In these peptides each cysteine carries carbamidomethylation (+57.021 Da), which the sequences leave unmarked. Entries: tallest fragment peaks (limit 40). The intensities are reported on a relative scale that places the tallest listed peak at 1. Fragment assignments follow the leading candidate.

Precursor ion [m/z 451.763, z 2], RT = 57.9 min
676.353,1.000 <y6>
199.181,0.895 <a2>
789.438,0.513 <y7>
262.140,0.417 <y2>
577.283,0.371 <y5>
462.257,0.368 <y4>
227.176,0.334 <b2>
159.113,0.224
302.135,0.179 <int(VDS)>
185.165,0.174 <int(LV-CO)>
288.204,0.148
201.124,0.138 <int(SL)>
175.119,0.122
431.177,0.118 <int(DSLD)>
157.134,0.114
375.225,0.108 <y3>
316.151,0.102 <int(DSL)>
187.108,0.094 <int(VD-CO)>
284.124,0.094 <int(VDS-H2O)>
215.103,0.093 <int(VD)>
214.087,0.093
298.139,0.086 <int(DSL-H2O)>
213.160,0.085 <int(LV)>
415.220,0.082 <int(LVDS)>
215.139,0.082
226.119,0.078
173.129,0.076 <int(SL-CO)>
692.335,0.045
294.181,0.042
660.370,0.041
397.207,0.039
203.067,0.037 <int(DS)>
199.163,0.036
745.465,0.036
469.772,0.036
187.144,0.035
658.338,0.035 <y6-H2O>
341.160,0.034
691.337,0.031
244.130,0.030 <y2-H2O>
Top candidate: ILVDSLDK - firm, 99%
Molecular formula: C40H71N9O14 | Share of listed intensity explained: 81% | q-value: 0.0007 | Observed mass: 901.511 Da

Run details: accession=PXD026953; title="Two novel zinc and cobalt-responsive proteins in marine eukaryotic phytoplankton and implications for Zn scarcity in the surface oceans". Log-phase biomass pooled from duplicate cultures; SDS/HEPES lysis, DTT/iodoacetamide, magnetic bead (SP3-like) cleanup, overnight trypsin digestion; reverse-phase LC-MS/MS on a Q Exactive, technical triplicate injections, spectral counting. Recorded for this sample: organism: Thalassiosira pseudonana; strain: CCMP1335; material: whole cells; treatment: cobalt added (no zinc); time: log phase; medium: EDTA-buffered trace metal seawater medium. For digestion, trypsin was used. Instrument: Q Exactive.